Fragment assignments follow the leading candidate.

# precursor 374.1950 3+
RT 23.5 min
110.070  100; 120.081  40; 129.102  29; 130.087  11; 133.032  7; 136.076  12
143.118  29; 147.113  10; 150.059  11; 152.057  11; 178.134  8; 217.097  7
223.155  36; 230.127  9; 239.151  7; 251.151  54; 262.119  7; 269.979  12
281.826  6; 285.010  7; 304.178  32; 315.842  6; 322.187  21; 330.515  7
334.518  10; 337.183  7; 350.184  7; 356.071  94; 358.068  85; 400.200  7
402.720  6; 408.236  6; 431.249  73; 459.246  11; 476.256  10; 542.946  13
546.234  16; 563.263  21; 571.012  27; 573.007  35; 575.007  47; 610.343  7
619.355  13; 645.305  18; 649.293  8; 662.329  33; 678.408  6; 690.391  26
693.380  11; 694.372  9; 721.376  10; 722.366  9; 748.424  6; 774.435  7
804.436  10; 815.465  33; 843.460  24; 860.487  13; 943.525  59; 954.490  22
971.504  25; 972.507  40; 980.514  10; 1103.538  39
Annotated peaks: 150.06: y1, 563.26: y4, 662.33: y5, 400.20: y6++, 251.15: b2, 322.19: b3, 459.25: b4, 230.13: b4++, 843.46: b7, 546.23: y4-NH3, 645.31: y5-NH3, 304.18: b3-H2O, 954.49: b8-NH3, 223.16: a2, 431.25: a4, 815.47: a7, 110.07: Imm-H
Top candidate: HLAHVREQM
How sure: very high, 99%
Could also be: none
Mods: none; Elemental formula: C47H77N17O13S; Neutral mass: 1119.563 Da

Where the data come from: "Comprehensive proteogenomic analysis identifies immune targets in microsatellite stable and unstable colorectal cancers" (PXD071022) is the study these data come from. The sample originates from Homo sapiens. Sample details: material: primary tumor tissue (colon); clinical group: gastrointestinal stromal tumor; extract: HLA class I peptides (W6/32 immunoprecipitation). Sample preparation did not include digestion with a protease. The mass spectrometer used for acquisition was Orbitrap Ascend.